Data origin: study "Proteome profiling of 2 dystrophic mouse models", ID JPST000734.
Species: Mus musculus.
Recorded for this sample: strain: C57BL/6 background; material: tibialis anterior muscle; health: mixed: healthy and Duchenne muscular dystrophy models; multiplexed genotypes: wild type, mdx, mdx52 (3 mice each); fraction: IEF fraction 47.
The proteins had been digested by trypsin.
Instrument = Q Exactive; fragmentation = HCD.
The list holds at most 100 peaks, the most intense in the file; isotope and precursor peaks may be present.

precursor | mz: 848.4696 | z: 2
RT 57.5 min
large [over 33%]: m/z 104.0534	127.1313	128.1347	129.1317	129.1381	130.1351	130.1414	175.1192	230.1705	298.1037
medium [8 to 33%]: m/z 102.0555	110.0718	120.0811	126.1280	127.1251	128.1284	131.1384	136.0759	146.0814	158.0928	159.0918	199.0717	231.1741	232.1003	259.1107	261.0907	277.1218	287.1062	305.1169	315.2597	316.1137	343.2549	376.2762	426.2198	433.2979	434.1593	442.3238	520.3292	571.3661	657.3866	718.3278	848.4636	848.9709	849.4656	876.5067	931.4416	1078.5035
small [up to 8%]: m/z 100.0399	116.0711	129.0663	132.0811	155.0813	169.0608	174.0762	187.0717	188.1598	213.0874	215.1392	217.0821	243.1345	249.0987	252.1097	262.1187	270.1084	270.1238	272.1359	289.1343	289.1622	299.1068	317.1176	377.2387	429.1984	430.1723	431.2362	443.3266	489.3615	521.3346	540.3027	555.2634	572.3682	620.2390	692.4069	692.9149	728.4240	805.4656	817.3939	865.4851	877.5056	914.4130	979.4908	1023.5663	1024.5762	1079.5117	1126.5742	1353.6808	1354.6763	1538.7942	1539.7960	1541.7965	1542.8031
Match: (+229.16)-LVEFSAFLEQQR (firm)
Modifications: a TMT 6/10/11-plex tag on the N-terminus | Formula: C75[13C]4H123N18[15N]O22 | Calculated monoisotopic mass: 1694.9195 Da | Error: +3.1 ppm | Bond coverage: 8 of 11 | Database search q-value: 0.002 | Taxon: Mus musculus | Measured neutral mass: 1694.925 Da
Annotation: 102.06 imm. E; 120.08 imm. F; 126.13 reporter ion; 127.13 reporter ion; 127.13 reporter ion; 128.13 reporter ion; 128.13 reporter ion; 129.13 reporter ion; 129.14 reporter ion; 130.14 reporter ion; 130.14 reporter ion; 131.14 reporter ion; 158.09 y1-17; 175.12 y1; 230.17 intact tag; 231.17 intact tag isotope; 315.26 a1; 343.25 b1; 431.24 y3; 442.32 b2; 443.33 b2 isotope; 571.37 b3; 572.37 b3 isotope; 805.47 b5; 848.46 parent^2; 848.97 parent^2 isotope; 849.47 parent^2 2nd isotope; 876.51 b6; 877.51 b6 isotope; 1023.57 b7; 1024.58 b7 isotope; 1353.68 y11; 1354.68 y11 isotope